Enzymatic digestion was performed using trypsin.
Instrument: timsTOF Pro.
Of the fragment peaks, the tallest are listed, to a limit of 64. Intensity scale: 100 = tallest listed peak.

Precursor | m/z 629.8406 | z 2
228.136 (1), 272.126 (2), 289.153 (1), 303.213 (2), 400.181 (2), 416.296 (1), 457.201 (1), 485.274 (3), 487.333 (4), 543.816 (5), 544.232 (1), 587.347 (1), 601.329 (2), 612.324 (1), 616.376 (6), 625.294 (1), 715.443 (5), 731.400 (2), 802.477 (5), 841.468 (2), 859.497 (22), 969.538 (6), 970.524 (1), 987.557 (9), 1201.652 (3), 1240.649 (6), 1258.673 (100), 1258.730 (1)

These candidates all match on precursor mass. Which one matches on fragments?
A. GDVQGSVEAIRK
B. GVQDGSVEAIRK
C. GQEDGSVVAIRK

Candidate A.

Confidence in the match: 99%
Ions assigned: {"precursor": 1258.673, "y8": 859.497, "y9": 987.557, "y5": 616.376, "y9-H2O": 969.538, "y10²⁺": 543.816, "y7": 802.477, "y6": 715.443, "y4": 487.333, "y11": 1201.652, "y9-H2O²⁺": 485.274, "b3": 272.126, "y2": 303.213, "b4": 400.181, "y11²⁺": 601.329, "b6": 544.232, "y9-NH3": 970.524, "b5": 457.201, "internal-VQ": 228.136, "y3": 416.296, "b7-H2O": 625.294}